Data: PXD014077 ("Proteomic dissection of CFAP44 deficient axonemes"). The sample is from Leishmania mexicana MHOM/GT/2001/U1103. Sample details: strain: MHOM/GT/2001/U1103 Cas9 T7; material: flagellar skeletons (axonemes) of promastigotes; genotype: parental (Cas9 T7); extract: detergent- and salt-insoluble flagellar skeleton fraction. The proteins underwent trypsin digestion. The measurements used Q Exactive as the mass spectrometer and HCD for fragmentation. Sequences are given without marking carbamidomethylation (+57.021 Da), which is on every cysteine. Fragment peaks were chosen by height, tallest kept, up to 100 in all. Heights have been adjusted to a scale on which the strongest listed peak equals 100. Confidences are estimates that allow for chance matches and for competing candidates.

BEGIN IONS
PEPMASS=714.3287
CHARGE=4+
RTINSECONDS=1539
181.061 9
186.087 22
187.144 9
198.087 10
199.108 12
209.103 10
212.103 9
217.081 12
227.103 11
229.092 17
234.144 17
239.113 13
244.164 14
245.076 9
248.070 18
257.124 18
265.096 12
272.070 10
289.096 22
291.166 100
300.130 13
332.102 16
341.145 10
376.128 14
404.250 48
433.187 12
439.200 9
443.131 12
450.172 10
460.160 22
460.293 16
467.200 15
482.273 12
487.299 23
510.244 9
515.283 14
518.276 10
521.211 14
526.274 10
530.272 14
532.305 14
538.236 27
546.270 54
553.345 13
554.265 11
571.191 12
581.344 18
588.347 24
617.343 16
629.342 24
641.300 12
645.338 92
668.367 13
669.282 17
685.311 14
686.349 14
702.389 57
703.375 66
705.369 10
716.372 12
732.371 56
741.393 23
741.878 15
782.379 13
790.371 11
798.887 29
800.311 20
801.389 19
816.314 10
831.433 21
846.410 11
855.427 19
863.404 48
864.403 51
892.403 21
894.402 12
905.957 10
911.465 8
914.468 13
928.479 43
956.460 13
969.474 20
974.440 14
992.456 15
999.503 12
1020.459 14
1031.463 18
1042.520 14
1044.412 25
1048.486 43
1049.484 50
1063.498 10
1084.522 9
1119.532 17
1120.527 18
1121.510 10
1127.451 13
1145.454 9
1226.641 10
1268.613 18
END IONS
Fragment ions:
244.164: y2 +PK
487.299: y4 +SR
588.347: y5 +T
702.389: y6 +N
831.433: y7 +E
928.479: y8 +P
1268.613: y11 +PNE
741.878: y13++ +GR[Deamidated]
798.887: y14++ +N
855.427: y15++ +L
905.957: y16++ +T
229.092: b2 +NN
467.200: b4 +TH
538.236: b5 +A
685.311: b6 +F
1044.412: b9 +DED
1145.454: b10 +T
911.465: y8-NH3
790.371: y14-NH3++
846.410: y15-H2O++
450.172: b4-NH3
521.211: b5-NH3
1127.451: b10-H2O
510.244: a5
341.145: PNE internal
Candidate sequences:
1. NNTHAFDEDTLNGR[Deamidated]PNEPENTSRPK	40%
2. NNTHAFDEDTLN[Deamidated]GRPNEPENTSRPK	35%
3. NNTHAFDEDTLNGRPN[Deamidated]EPENTSRPK	10%
Same sequence; the site is what is uncertain.
Organism: Leishmania mexicana